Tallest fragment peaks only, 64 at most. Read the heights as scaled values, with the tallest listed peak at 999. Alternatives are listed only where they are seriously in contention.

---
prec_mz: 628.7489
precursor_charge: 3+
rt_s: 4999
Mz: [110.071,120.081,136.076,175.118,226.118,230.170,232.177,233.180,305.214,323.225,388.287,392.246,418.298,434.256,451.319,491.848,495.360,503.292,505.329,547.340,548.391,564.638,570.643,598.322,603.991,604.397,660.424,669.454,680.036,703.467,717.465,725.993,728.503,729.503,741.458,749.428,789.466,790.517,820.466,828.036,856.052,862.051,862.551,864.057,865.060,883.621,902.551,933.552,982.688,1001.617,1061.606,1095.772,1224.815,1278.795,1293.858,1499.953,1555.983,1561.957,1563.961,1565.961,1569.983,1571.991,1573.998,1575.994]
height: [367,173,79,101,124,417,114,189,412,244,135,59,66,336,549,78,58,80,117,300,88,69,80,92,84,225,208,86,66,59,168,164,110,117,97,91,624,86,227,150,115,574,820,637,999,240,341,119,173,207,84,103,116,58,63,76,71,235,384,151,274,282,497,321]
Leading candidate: [TMTpro]-ELLEIVK[TMTpro]K[TMTpro] (confidence 99%)
Error: -1.5 ppm
Explained intensity: 32%
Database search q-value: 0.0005
Precursor neutral mass: 1883.225 Da
Order not fixed by the main ion series: none
What each peak is:
- intact tag, 305.21
- b1, 434.26
- y1, 451.32
- y3 2+, 491.85
- b2, 547.34
- y4 2+, 548.39
- y5-NH3 2+, 604.40
- b3, 660.42
- y6 2+, 669.45
- b7 2+, 717.47
- y7 2+, 725.99
- b4, 789.47
- y2, 883.62
- b5, 902.55
- y3, 982.69
- b6, 1001.62
- y4, 1095.77
- y5, 1224.82

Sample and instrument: Species: Homo sapiens. Protease for the digest: trypsin. Which instrument and fragmentation? Orbitrap Exploris 480 and HCD.